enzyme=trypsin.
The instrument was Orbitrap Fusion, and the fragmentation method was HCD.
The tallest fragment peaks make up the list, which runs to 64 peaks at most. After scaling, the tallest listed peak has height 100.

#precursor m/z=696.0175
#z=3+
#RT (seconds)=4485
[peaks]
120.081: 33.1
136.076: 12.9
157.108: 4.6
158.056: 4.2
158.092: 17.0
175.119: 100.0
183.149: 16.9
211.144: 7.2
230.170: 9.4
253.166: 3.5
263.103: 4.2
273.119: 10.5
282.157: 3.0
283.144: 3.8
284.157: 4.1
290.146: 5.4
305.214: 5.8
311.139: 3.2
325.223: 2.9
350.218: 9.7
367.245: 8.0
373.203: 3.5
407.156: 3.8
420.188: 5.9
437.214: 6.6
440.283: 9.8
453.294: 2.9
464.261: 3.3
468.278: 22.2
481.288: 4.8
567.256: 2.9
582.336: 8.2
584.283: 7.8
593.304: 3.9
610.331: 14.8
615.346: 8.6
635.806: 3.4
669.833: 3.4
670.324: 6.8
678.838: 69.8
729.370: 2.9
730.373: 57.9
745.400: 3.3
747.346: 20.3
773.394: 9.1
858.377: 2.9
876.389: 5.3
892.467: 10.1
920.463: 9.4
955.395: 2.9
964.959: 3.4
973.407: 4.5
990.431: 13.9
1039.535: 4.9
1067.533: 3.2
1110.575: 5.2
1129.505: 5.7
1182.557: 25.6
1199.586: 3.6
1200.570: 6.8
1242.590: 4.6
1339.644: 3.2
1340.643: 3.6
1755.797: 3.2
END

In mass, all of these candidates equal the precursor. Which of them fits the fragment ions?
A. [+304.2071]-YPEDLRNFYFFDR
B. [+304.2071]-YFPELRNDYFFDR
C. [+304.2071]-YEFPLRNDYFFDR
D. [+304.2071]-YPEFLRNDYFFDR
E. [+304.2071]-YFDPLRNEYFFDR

E

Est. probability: 99%
Fragment matches: 175.119 y1 +R | 290.146 y2 +D | 437.214 y3 +F | 584.283 y4 +F | 747.346 y5 +Y | 876.389 y6 +E | 990.431 y7 +N | 678.838 y10++ +PLR | 468.278 b1 +[+304.2071]-Y | 615.346 b2 +F | 730.373 b3 +D | 157.108 y1-H2O | 158.092 y1-NH3 | 273.119 y2-NH3 | 420.188 y3-NH3 | 567.256 y4-NH3 | 858.377 y6-H2O | 973.407 y7-NH3 | 1129.505 y8-NH3 | 1242.590 y9-NH3 | 1339.644 y10-NH3 | 669.833 y10-H2O++ | 670.324 y10-NH3++ | 440.283 a1 | 183.149 PL-CO internal | 211.144 PL internal | 263.103 FD internal | 283.144 YF-CO internal | 311.139 YF internal | 367.245 PLR internal | 407.156 NEY internal | 481.288 PLRN internal | 610.331 PLRNE internal | 773.394 PLRNEY internal | 120.081 immonium F | 136.076 immonium Y | 305.214 intact tag | 1340.643 y10-NH3 isotope